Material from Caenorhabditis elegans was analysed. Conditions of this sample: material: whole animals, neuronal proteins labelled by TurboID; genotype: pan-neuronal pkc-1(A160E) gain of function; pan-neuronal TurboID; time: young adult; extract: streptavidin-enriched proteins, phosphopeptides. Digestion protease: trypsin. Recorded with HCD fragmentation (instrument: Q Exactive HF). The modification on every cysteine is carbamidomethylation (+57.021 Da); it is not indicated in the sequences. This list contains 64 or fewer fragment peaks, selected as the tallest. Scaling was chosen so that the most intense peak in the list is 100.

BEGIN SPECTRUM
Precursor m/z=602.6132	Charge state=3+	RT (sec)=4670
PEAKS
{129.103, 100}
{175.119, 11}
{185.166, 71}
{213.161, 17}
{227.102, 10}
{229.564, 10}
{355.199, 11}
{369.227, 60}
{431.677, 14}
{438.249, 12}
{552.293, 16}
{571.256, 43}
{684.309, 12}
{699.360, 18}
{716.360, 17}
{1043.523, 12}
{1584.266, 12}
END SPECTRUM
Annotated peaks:
mz,ion
185.166,a2
369.227,y3
571.256,y10-H3PO4 2+
213.161,b2
552.293,y5-H3PO4
431.677,y7 2+
684.309,y12-H3PO4 2+
438.249,y4-H3PO4
355.199,int. KPE
175.119,y1
227.102,int. PE
Candidate sequences: {"VIKPEPLS(ph)PDNS(ph)PPR": "very high, 99%"}
Mods: phosphorylation on S8 and phosphorylation on S12
Calculated mass: 1804.8162 Da
Precursor mass error: +0.9 ppm
Matched intensity: 62%
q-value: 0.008
Protein's organism: Caenorhabditis elegans
Precursor neutral mass: 1804.818 Da